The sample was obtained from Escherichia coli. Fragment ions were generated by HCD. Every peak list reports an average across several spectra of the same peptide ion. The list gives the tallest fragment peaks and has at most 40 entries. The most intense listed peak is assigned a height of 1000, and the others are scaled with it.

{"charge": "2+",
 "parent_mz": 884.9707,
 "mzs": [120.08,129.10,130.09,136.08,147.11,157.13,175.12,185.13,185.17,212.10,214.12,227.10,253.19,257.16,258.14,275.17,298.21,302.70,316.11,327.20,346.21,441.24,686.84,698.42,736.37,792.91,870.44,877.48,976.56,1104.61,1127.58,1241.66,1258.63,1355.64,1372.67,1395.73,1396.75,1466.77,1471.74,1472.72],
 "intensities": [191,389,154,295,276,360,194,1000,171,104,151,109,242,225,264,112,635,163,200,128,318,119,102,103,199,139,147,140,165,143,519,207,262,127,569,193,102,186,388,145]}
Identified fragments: 175.12 (y1 +R); 877.48 (y9); 976.56 (y10 +V); 1104.61 (y11 +Q); 1241.66 (y12 +H); 316.11 (b3 +N(+0.98)EA); 1395.73 (b13); 1466.77 (b14 +A); 136.08 (Y immonium); 1396.75 (b13 13C)
Assignment: N(+0.98)EALVHQVVVAYAAGAR (confident, 99%)
Mods: deamidation on N1
Chemical formula: C78H125N23O24
Theoretical neutral mass: 1767.9268 Da
Residues whose order the peaks leave open: N1-A3, L4-V5, V9-A13, G15-A16